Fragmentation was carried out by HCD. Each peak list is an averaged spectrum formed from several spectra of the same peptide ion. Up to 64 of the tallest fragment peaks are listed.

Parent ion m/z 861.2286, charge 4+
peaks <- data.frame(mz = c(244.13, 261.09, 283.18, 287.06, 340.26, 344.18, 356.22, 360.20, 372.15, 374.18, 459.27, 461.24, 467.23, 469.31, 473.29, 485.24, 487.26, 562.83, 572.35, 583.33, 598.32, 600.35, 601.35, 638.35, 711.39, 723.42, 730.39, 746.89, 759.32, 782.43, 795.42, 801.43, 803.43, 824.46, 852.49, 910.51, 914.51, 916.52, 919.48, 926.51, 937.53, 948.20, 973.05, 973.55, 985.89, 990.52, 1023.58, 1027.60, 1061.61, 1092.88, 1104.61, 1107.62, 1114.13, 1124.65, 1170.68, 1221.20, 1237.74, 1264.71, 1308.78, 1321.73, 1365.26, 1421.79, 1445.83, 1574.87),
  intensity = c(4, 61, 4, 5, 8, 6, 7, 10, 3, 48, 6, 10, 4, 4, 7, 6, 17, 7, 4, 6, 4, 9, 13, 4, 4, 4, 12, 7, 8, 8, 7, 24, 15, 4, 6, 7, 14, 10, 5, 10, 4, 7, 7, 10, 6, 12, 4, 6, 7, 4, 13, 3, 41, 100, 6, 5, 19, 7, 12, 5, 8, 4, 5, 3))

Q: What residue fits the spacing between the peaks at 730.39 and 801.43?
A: The observed gap, 71.04, agrees with the residue mass of alanine (A), 71.04.

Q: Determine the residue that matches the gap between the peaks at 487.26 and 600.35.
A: Gap 113.09: leucine or isoleucine (L/I), residue mass 113.08.

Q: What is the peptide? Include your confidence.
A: {"MELLLLSNSTLPGKAWLEHALPLIAEQLQGR": "near certain, 99%"}

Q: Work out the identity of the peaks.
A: 360.20 [y_3] | 473.29 [y_4] | 601.35 [y_5] | 730.39 [y_6] | 801.43 [y_7] | 1027.60 [y_9] | 1124.65 [y_10] | 562.83 [y_10++] | 1237.74 [y_11] | 1308.78 [y_12] | 1445.83 [y_13] | 723.42 [y_13++] | 1574.87 [y_14] | 937.53 [y_16++] | 973.05 [y_17++] | 1114.13 [y_20++] | 1170.68 [y_21++] | 1221.20 [y_22++] | 1321.73 [y_24++] | 1365.26 [y_25++] | 910.51 [y_25+++] | 1421.79 [y_26++] | 948.20 [y_26+++] | 985.89 [y_27+++] | 1023.58 [y_28+++] | 261.09 [b_2] | 374.18 [b_3] | 487.26 [b_4] | 600.35 [b_5] | 914.51 [b_8] | 1264.71 [b_23++] | 1107.62 [y_10-NH3] | 459.27 [a_4] | 572.35 [a_5] | 283.18 [internal PGK] | 340.26 [internal LLL] | 356.22 [internal ELL] | 469.31 [internal ELLL] | 973.55 [y_17++ isotope]

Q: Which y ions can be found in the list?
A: y3, y4, y5, y6, y7, y9, y10, y11, y12, y13, y14, y16, y17, y20, y21, y22, y24, y25, y26, y27 and y28.

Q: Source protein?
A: Peptidase E (pepE, P0A7C6), residues 1 to 31.